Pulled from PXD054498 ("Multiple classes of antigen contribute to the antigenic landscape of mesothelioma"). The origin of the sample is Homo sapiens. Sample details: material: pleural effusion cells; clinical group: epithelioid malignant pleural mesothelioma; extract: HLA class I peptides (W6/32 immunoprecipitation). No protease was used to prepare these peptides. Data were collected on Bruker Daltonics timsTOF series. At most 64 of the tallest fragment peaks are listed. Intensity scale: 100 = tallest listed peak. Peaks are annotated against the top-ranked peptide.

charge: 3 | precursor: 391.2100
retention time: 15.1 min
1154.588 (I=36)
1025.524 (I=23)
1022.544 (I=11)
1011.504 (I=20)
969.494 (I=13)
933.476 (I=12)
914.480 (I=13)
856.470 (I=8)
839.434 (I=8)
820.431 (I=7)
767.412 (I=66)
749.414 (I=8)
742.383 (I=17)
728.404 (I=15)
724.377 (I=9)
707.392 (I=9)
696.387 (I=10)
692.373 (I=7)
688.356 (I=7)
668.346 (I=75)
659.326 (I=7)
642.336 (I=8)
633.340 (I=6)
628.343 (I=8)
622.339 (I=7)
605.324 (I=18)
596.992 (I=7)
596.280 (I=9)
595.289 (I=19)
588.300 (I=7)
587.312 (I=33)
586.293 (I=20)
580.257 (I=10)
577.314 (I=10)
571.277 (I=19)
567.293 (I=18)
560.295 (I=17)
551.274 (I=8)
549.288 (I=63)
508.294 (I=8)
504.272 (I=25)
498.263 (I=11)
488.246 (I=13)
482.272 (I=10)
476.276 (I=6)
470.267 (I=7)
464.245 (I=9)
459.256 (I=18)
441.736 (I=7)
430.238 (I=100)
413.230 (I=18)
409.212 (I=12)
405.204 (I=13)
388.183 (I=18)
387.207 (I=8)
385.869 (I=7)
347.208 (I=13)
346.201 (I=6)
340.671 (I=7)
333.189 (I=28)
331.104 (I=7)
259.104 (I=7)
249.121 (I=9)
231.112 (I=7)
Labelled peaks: 333.189 (y2+), 430.238 (y3+), 567.293 (y4+), 668.346 (y5+), 767.412 (y6+), 914.480 (y7+), 504.272 (b4+), 605.324 (b5+), 742.383 (b6+), 839.434 (b7+), 549.288 (y4-H2O+), 388.183 (b3-NH3+), 587.312 (b5-H2O+), 588.300 (b5-NH3+), 724.377 (b6-H2O+), 476.276 (a4+)
Peptide candidates:
  KEFVTHPKW (very strong)
Modifications: none; Chemical formula: C57H82N14O13; Theoretical neutral mass: 1170.6186 Da; Error: -8.9 ppm; Share of listed intensity explained: 48%; Organism: Homo sapiens; Measured neutral mass: 1170.608 Da